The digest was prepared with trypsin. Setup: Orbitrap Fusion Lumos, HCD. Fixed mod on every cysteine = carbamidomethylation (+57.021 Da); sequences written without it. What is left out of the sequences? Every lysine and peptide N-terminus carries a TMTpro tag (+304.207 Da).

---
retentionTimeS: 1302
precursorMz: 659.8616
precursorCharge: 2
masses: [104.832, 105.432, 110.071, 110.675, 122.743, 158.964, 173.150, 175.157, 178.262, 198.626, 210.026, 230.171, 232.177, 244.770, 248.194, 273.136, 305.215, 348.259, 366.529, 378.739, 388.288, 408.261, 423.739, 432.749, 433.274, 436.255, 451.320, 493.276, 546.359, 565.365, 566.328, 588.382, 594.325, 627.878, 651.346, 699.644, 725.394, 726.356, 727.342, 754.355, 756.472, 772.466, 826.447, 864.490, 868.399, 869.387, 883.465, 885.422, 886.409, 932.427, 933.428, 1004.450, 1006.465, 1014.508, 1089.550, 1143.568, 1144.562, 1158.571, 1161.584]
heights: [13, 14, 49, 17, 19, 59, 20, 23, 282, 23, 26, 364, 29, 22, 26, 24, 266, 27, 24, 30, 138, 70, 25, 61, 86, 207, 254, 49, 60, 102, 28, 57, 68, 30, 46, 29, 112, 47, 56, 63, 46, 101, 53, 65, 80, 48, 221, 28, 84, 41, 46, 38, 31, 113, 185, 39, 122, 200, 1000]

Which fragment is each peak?
y1+ = 451.320, y5+ = 826.447, y6+ = 883.465, b1+ = 436.255, b2+ = 493.276, b6+ = 868.399, a1+ = 408.261, p-NH3++ = 651.346, cleaved tag = 305.215

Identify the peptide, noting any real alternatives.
{"MGGACSK": "85%", "another sequence or form": "15%"}

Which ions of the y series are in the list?
y1, y5 and y6.